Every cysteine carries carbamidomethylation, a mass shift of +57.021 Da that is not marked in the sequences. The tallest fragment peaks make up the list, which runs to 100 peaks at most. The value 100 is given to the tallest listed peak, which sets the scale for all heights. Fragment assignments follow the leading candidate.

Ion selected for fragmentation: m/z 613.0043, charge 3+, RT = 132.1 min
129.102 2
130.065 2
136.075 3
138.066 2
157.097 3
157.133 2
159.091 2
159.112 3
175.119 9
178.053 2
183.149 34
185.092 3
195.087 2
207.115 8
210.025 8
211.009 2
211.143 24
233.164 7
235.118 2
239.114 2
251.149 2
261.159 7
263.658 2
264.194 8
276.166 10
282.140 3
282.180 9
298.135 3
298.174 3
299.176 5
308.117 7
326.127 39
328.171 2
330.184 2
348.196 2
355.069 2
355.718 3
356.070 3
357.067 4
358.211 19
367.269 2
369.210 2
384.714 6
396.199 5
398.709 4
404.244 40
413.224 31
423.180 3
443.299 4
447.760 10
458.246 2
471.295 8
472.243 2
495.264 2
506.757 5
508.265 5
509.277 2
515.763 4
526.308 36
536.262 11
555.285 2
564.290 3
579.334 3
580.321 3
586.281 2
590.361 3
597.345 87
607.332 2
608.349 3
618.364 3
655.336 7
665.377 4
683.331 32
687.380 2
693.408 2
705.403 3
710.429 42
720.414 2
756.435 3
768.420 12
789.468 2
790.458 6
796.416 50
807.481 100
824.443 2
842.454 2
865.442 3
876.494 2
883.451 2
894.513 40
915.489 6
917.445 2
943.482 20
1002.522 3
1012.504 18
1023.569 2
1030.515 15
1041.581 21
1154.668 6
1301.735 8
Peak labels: y1 +R (175.119), y2 +T (276.166), y3 +H (413.224), y3++ (207.115), y4 +I (526.308), y4++ (263.658), y5 +A (597.345), y5++ (299.176), y6 +L (710.429), y6++ (355.718), y7 +P (807.481), y7++ (404.244), y8 +S (894.513), y8++ (447.760), y9 +F (1041.581), y10 +L (1154.668), y11 +F (1301.735), y13++ +PI (756.435), b3 +MGH (326.127), b4 +P (423.180), b5 +I (536.262), b6 +F (683.331), b7 +L (796.416), b7++ (398.709), b8 +F (943.482), b8++ (472.243), b9 +S (1030.515), b9++ (515.763), b10++ +P (564.290), y3-NH3 (396.199), y4-NH3 (509.277), y5-H2O (579.334), y5-NH3 (580.321), y6-NH3 (693.408), y7-H2O (789.468), y7-NH3 (790.458), y8-H2O (876.494), y9-H2O (1023.569), b3-H2O (308.117), b9-H2O (1012.504), b9-H2O++ (506.757), b10-H2O++ (555.285), a3 (298.135), a5 (508.265), a6 (655.336), a7 (768.420), a8 (915.489), a9 (1002.522), parent-NH3+++ (607.332), SP-CO internal (157.097), PI-CO internal (183.149), SP internal (185.092), GH internal (195.087), PI internal (211.143), IF-CO internal (233.164), HP internal (235.118), HT internal (239.114), IH internal (251.149), IF internal (261.159), PLA internal (282.180), SPL internal (298.174), PIF internal (358.211), SPLA internal (369.210), PIFL internal (471.295), PIFLF internal (618.364)
Candidates:
1. MGHPIFLFSPLAIHTR, 99%
PTMs: none; Elemental formula: C87H133N23O19S; Calculated monoisotopic mass: 1835.9869 Da; Share of listed intensity explained: 90%; Observed mass: 1835.991 Da

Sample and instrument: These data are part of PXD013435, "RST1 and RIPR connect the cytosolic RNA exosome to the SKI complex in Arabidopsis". The sample was prepared from Arabidopsis thaliana. Sample conditions: strain: Col-0; material: flower buds. Digestion of the proteins employed trypsin. Instrument: Q Exactive.